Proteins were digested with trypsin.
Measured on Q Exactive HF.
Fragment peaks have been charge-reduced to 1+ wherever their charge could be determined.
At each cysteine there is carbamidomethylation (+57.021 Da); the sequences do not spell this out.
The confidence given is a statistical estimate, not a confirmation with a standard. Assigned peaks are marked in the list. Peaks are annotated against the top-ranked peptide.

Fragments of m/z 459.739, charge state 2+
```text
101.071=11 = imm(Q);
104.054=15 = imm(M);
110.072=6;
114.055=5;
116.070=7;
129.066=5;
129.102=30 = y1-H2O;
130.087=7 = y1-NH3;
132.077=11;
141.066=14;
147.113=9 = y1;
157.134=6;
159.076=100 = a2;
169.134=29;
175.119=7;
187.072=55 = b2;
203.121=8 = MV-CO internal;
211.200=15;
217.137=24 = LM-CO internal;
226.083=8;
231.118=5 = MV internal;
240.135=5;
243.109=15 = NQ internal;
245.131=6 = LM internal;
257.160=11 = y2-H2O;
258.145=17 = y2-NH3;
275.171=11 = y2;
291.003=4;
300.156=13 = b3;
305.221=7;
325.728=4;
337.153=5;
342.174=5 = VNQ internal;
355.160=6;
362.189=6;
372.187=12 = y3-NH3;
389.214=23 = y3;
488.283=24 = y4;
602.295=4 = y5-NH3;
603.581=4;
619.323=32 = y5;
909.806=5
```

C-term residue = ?
The residue is lysine (K).

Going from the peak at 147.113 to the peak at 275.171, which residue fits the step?
Delta = 128.058; match: glutamine (Q) (residue mass 128.059).

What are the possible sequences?
DALMVNQK (0.99)

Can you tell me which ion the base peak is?
m/z 159.076 corresponds to a2, i.e. the first 2 residues (DA), charge 1+, minus CO.

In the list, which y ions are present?
y1, y2, y3, y4 and y5.

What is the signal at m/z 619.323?
m/z: 619.323 | Ion: y5 | Description: the last 5 residues (MVNQK), charge 1+

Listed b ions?
b2 and b3.